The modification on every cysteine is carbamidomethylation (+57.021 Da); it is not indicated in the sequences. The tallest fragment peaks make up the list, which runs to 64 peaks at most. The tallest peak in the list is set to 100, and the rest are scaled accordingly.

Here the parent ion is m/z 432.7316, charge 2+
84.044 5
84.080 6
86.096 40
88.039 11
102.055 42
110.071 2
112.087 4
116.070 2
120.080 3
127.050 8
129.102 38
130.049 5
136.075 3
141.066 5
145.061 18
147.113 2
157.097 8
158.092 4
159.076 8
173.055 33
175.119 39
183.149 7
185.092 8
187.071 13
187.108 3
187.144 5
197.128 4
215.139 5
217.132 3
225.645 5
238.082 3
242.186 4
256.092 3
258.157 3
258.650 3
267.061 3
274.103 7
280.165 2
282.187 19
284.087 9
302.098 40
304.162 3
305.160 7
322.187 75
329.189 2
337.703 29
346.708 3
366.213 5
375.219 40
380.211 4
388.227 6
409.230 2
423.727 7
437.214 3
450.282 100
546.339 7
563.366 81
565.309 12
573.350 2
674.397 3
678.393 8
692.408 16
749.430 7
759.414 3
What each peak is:
mz,ion
175.119,y1+
322.187,y2+
450.282,y3+
563.366,y4+
282.187,y4++
692.408,y5+
346.708,y5++
749.430,y6+
375.219,y6++
173.055,b2+
302.098,b3+
158.092,y1-NH3+
305.160,y2-NH3+
546.339,y4-NH3+
674.397,y5-H2O+
337.703,y5-H2O++
366.213,y6-H2O++
284.087,b3-H2O+
88.039,a1+
145.061,a2+
274.103,a3+
423.727,parent-H2O++
159.076,int(GE-CO)
187.071,int(GE)
242.186,int(IK)
84.044,imm E-H2O
84.080,imm K-NH3
86.096,imm L/I
102.055,imm E
112.087,imm R-NH3
120.080,imm F
Proposed peptides:
1. DGEIKFR - 99%
PTMs: none
Chemical formula: C38H61N11O12
Calculated monoisotopic mass: 863.4501 Da
Explained intensity: 80%
Cleavages seen: 6 of 6
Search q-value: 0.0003
Observed mass: 863.449 Da
Order not shown by the fragments: none

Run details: Sample organism: Prevotella intermedia ATCC 25611 = DSM 20706. Protein digestion was performed with trypsin. MS/MS acquired on Orbitrap Fusion Lumos.